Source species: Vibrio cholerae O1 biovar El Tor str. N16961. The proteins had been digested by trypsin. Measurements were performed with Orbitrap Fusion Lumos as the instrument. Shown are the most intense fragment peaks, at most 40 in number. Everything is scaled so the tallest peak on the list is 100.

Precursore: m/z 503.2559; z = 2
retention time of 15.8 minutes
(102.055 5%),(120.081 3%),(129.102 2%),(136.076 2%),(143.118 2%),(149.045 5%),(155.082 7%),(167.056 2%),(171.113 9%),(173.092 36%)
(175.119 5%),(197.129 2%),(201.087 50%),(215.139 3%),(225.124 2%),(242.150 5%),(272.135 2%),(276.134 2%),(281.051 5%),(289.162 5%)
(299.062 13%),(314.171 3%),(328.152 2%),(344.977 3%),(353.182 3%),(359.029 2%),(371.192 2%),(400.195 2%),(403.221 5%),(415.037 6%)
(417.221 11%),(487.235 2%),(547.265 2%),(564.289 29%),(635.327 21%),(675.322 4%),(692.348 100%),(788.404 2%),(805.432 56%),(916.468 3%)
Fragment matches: 175.119 -> y1 +R, 289.162 -> y2 +N, 417.221 -> y3 +Q, 564.289 -> y4 +F, 635.327 -> y5 +A, 692.348 -> y6 +G, 805.432 -> y7 +L, 403.221 -> y7^2+, 201.087 -> b2 +AE, 314.171 -> b3 +L, 371.192 -> b4 +G, 272.135 -> y2-17, 400.195 -> y3-17, 547.265 -> y4-17, 675.322 -> y6-17, 788.404 -> y7-17, 916.468 -> y8-18, 353.182 -> b4-18, 173.092 -> a2, 143.118 -> int. LG-28, 171.113 -> int. LG, 242.150 -> int. LGA, 276.134 -> int. FQ, 102.055 -> immonium E, 120.081 -> immonium F
Likeliest peptide: AELGAFQNR [good, 90%]
Modified residues: none | Mass error: -6.7 ppm | Explained intensity: 86% | Cleavages seen: 7 of 8 | Neutral mass: 1004.497 Da | Order not fixed by the main ion series: A1-E2